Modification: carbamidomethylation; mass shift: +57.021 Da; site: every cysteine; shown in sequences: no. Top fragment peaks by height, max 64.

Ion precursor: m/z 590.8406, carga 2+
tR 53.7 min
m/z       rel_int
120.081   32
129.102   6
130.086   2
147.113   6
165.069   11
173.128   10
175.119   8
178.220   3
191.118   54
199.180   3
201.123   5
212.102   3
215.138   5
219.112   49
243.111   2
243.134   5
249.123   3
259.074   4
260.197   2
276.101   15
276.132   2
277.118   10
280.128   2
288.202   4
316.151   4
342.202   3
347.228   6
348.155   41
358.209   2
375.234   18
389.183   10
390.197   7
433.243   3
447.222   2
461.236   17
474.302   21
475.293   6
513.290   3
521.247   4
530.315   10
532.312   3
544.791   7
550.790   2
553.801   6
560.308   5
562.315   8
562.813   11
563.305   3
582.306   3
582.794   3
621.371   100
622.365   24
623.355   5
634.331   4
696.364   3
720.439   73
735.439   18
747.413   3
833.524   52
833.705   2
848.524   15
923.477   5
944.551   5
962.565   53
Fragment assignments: 175.119 = y1, 288.202 = y2, 375.234 = y3, 474.302 = y4, 621.371 = y5, 720.439 = y6, 833.524 = y7, 962.565 = y8, 219.112 = b2, 348.155 = b3, 461.236 = b4, 560.308 = b5, 358.209 = y3-NH3, 944.551 = y8-H2O, 191.118 = a2, 433.243 = a4, 532.312 = a5, 173.128 = internal-SL-CO, 201.123 = internal-SL, 215.138 = internal-EL-CO, 243.134 = internal-EL, 249.123 = internal-FE-CO, 277.118 = internal-FE, 342.202 = internal-ELV, 390.197 = internal-FEL, 120.081 = imm. F, 622.365 = y5 isotope
Candidate sequences:
1. AFELVFVSLR [99%]
Mods: none
Calculated monoisotopic mass: 1179.6652 Da
Precursor mass error: +1.2 ppm
Bond coverage: 8 of 9
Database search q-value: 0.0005
Neutral mass: 1179.667 Da
Residues the ladder does not order: A1-F2

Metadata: Experimental condition: run type: standard; material: synthetic tryptic peptide pool. Instrument: Orbitrap Fusion ETD, HCD. Material: synthetic peptides.